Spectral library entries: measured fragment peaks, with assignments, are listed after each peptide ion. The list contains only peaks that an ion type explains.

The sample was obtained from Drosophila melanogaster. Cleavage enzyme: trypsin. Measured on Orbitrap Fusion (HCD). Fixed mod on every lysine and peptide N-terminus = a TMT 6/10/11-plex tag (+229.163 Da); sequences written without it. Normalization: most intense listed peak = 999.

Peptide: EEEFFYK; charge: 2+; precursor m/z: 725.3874
120.0809:58 Imm-F;136.0758:32 Imm-Y;230.1701:999 cleaved tag;231.0975:12 internal EE-28;241.0818:23 internal EE-18;259.0923:40 internal EE;267.1487:16 internal FF-28;277.1182:15 internal EF;295.1443:13 internal FF;331.2177:210 a1;
359.2126:305 b1;376.2754:450 y1;388.1502:20 internal EEF-18;406.1607:29 internal EEF;424.1862:13 internal EFF;460.2603:153 a2;488.2551:323 b2;539.3389:381 y2;589.3029:199 a3;599.2865:11 b3-18;
617.2977:607 b3;686.4073:286 y3;716.3816:39 parent-18^2;736.3714:189 a4;746.3542:13 b4-18;764.3661:525 b4;833.4761:220 y4;883.4402:180 a5;893.4238:13 b5-18;911.4349:381 b5;
962.5182:115 y5;1046.5037:60 a6;1073.5532:21 y6-18;1074.4973:132 b6;1091.5634:123 y6
Match probability: 0.99